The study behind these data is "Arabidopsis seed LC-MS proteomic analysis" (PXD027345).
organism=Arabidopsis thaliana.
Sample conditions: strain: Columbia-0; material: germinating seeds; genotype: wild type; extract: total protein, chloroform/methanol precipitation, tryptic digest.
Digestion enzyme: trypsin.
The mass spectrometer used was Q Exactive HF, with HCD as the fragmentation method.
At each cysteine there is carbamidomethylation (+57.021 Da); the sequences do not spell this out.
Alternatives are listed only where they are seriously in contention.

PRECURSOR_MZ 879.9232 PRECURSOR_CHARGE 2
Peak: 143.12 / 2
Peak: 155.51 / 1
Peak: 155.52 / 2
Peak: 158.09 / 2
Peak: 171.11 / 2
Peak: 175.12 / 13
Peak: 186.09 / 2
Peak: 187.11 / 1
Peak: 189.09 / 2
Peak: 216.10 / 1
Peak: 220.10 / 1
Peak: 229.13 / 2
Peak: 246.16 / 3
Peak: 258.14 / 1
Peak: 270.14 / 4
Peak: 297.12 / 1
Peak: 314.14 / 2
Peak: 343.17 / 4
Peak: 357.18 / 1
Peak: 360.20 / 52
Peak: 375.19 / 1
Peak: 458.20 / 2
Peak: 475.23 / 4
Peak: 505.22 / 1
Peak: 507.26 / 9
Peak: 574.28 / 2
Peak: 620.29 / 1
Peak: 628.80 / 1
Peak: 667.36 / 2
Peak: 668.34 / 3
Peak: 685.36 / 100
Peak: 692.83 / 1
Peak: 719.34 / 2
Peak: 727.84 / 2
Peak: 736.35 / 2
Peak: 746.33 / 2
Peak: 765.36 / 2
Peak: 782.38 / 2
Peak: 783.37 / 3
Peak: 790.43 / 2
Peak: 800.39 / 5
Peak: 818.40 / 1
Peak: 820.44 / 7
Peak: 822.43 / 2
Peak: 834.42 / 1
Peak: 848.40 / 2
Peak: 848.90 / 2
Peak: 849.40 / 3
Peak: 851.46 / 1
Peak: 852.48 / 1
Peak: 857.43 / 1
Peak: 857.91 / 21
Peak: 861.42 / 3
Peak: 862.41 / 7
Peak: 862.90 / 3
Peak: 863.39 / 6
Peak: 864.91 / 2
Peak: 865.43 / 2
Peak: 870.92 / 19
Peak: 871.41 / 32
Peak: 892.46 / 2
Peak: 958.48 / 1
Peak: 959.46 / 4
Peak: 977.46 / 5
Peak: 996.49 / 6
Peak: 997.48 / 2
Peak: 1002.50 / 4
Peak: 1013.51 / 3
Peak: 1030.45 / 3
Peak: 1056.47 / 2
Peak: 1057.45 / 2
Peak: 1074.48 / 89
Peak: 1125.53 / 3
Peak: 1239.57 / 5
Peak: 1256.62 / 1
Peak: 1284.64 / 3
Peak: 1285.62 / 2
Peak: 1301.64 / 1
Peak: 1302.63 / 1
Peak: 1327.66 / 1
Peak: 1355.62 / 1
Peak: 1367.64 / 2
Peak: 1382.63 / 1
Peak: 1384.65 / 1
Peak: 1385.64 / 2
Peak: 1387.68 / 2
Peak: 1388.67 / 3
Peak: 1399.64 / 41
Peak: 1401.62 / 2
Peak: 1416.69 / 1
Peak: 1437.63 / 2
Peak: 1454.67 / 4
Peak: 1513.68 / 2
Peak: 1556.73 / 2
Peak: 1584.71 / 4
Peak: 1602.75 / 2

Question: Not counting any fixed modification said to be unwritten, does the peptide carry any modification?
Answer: Modifications to report: none.

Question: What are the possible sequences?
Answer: TSVSQNEGRDPLDNAR (confidence 99%)

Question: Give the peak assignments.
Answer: 158.09 (y1-NH3) | 175.12 (y1) | 186.09 (internal NA) | 187.11 (internal SV) | 189.09 (b2) | 216.10 (internal SQ) | 229.13 (y2-NH3) | 246.16 (y2) | 270.14 (b3-H2O) | 343.17 (y3-NH3) | 357.18 (b4-H2O) | 360.20 (y3) | 375.19 (b4) | 458.20 (y4-NH3) | 475.23 (y4) | 507.26 (y9^2) | 620.29 (y11-NH3^2) | 628.80 (y11^2) | 667.36 (y6-H2O) | 668.34 (y6-NH3) | 685.36 (y6) | 692.83 (y12^2) | 727.84 (y13-NH3^2) | 736.35 (y13^2) | 746.33 (b7) | 782.38 (y7-H2O) | 783.37 (y7-NH3) | 800.39 (y7) | 870.92 (parent-H2O^2) | 871.41 (parent-NH3^2) | 959.46 (b9) | 996.49 (y9-NH3) | 1013.51 (y9) | 1056.47 (b10-H2O) | 1057.45 (b10-NH3) | 1074.48 (b10) | 1125.53 (y10-NH3) | 1239.57 (y11-NH3) | 1367.64 (y12-NH3) | 1382.63 (b13-NH3) | 1384.65 (y12) | 1385.64 (y12 iso1) | 1399.64 (b13) | 1454.67 (y13-NH3) | 1513.68 (b14) | 1556.73 (a15) | 1584.71 (b15)

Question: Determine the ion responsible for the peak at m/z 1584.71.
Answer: mz=1584.71; ion=b15; description=the first 15 residues (TSVSQNEGRDPLDNA), charge 1+

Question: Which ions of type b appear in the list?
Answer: b2, b4, b7, b9, b10, b13, b14 and b15.

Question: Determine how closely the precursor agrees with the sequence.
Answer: The computed m/z is 879.9219; the error is therefore +1.5 ppm.